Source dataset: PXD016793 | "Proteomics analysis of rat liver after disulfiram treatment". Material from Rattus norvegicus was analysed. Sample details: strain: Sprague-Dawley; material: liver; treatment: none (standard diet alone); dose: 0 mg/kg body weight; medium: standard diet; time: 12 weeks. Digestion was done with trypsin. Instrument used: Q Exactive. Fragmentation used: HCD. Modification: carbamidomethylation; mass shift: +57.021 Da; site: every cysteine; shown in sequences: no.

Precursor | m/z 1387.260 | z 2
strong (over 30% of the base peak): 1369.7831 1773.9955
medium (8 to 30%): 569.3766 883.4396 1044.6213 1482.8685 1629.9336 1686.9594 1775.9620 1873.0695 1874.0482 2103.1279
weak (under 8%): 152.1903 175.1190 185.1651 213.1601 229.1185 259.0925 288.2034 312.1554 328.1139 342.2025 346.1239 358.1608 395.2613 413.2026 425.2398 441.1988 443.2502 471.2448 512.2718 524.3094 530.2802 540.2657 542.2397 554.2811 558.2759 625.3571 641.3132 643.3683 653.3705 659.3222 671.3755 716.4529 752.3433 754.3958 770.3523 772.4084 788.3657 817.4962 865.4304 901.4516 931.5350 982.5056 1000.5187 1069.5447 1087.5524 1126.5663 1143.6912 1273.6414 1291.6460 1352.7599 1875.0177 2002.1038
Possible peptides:
1) LVEESLTEVSGFIPEVLNTFPALLR, near certain
Formula: C128H205N29O39
Theoretical neutral mass: 2772.4949 Da
Intensity explained: 78%
Order not shown by the fragments: L1-V2, L6-T7, P14-E15, T19-F20, P21-L23
Fragment annotation: 175.12 (y1+), 185.17 (a2+), 213.16 (b2+), 229.12 (internal VE), 259.09 (internal EE), 288.20 (y2+), 328.11 (internal EES-H2O), 342.20 (b3+), 346.12 (internal EES), 358.16 (internal VEE), 443.25 (a4+), 471.24 (b4+), 530.28 (a5+), 540.27 (b5-H2O+), 558.28 (b5+), 569.38 (y5+), 754.40 (b7-H2O+), 772.41 (b7+), 817.50 (y7+), 883.44 (b8-H2O+), 901.45 (b8+), 931.54 (y8+), 982.51 (b9-H2O+), 1000.52 (b9+), 1044.62 (y9+), 1069.54 (b10-H2O+), 1087.55 (b10+), 1126.57 (b11-H2O+), 1143.69 (y10+), 1273.64 (b12-H2O+), 1291.65 (b12+), 1352.76 (y12-NH3+), 1369.78 (y12+), 1482.87 (y13+), 1629.93 (y14+), 1686.96 (y15+), 1774.00 (y16+), 1873.07 (y17+), 2002.10 (y18+)